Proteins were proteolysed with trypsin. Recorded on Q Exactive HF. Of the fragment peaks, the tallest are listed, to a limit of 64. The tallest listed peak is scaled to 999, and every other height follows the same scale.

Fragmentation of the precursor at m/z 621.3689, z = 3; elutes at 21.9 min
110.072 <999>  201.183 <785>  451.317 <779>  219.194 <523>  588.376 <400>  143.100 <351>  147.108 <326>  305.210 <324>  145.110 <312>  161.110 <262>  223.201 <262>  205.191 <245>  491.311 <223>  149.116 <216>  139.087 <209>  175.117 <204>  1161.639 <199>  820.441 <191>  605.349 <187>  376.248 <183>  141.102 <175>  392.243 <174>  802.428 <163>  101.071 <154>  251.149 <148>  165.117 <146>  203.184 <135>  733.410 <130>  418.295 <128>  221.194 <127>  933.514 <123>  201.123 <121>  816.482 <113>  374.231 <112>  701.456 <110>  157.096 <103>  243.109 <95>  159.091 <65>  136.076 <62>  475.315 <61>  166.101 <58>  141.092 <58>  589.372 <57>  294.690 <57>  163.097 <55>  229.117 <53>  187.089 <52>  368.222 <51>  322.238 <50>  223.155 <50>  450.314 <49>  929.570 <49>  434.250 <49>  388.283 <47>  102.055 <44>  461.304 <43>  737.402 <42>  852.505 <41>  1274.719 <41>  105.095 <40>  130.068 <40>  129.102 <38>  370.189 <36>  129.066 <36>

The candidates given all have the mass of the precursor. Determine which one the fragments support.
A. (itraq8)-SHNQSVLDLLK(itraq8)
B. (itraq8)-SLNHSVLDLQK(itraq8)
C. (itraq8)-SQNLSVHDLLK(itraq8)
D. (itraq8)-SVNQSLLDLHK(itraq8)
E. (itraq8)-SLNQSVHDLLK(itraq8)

The answer is D. Matches among the b and y ions: 2 for A, 2 for B, 4 for C, 14 for D and 4 for E.

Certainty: 0.99
Peaks accounted for: 110.072 imm H; 451.317 y1; 588.376 y2; 305.210 intact tag; 491.311 b2; 1161.639 b8; 820.441 b5; 605.349 b3; 392.243 b1; 802.428 b5-H2O; 101.071 imm Q; 733.410 b4; 933.514 b6; 816.482 y4; 701.456 y3; 294.690 y2++; 929.570 y5; 1274.719 b9